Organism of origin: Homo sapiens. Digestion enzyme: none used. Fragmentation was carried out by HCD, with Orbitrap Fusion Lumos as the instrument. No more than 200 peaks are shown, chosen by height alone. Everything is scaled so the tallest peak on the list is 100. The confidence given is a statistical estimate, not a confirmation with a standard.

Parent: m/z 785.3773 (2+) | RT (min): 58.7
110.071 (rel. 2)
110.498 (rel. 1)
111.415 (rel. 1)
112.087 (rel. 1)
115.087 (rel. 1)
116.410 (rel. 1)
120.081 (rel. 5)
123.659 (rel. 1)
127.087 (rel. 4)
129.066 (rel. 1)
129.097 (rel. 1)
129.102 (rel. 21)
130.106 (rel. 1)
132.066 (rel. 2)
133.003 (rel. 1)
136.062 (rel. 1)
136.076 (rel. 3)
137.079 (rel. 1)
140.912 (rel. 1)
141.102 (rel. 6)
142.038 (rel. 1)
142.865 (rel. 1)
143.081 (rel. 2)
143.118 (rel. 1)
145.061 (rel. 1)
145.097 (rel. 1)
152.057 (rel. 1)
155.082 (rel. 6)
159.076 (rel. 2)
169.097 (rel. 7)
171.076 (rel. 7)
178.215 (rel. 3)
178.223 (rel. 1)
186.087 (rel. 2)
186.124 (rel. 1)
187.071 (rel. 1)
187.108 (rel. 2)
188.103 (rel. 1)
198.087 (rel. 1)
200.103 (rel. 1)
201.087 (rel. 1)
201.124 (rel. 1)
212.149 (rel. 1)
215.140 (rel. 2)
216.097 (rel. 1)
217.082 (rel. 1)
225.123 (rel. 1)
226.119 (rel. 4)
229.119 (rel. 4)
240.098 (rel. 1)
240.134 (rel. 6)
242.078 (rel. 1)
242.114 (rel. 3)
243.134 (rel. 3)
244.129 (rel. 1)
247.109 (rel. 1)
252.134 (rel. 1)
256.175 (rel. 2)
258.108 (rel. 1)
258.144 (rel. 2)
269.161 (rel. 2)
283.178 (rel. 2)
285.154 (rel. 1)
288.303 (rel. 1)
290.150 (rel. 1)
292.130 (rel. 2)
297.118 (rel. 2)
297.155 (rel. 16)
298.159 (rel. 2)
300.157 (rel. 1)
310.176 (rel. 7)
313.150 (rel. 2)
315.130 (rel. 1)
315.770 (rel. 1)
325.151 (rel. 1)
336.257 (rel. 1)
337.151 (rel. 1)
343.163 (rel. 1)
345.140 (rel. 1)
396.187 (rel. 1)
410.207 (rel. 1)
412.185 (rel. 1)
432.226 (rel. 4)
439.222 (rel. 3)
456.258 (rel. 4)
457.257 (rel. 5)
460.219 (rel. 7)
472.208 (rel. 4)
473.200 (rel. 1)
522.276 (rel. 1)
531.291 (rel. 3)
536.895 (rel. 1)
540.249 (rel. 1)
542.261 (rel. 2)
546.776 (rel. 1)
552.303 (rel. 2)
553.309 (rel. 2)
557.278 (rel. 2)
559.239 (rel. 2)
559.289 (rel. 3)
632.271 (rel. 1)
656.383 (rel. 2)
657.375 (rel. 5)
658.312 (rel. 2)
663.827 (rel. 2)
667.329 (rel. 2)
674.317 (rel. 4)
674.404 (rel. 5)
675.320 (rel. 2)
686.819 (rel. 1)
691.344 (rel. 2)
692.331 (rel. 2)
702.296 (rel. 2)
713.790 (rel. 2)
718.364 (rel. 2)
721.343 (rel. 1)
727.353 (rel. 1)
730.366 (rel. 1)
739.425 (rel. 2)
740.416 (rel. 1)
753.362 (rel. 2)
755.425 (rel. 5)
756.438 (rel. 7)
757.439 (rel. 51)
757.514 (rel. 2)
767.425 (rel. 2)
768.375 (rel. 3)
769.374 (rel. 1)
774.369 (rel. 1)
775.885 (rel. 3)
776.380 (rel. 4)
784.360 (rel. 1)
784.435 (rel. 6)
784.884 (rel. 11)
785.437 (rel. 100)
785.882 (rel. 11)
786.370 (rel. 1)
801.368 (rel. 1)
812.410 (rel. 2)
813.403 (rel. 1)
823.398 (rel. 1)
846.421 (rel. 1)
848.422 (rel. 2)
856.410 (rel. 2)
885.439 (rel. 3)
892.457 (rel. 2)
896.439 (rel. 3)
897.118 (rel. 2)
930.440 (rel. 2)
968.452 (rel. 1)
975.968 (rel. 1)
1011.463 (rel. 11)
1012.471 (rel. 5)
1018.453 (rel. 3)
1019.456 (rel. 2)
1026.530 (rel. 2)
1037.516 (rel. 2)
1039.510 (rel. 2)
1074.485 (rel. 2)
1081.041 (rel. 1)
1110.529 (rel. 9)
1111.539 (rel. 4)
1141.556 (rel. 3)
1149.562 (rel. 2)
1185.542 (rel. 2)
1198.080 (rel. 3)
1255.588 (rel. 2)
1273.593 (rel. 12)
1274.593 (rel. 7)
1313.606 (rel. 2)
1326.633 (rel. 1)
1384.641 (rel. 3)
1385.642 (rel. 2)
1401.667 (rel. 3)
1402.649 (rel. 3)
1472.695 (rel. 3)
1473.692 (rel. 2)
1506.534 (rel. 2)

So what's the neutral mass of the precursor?
That works out to 1568.740 Da: (m/z − 1.00728) × 2.

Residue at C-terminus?
Residue: tyrosine (Y).

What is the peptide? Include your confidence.
PAQYVDQTDLEKY
Reliability: secure

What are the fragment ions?
m/z 310.18: y2+
m/z 439.22: y3+
m/z 552.30: y4+
m/z 667.33: y5+
m/z 768.38: y6+
m/z 896.44: y7+
m/z 1011.46: y8+
m/z 1110.53: y9+
m/z 1273.59: y10+
m/z 1401.67: y11+
m/z 1472.70: y12+
m/z 169.10: b2+
m/z 297.16: b3+
m/z 460.22: b4+
m/z 559.29: b5+
m/z 674.32: b6+
m/z 1018.45: b9+
m/z 1255.59: y10-H2O+
m/z 1384.64: y11-NH3+
m/z 692.33: y11-H2O++
m/z 542.26: b5-NH3+
m/z 141.10: a2+
m/z 269.16: a3+
m/z 432.23: a4+
m/z 531.29: a5+
m/z 343.16: internal VDQ
m/z 345.14: internal DQT
m/z 136.08: Y immonium
m/z 137.08: Y immonium M+1
m/z 298.16: b3+ M+1
m/z 675.32: b6+ M+1
m/z 769.37: y6+ M+1
m/z 1012.47: y8+ M+1
m/z 1019.46: b9+ M+1
m/z 1111.54: y9+ M+1
m/z 1274.59: y10+ M+1
m/z 1385.64: y11-NH3+ M+1
m/z 1473.69: y12+ M+1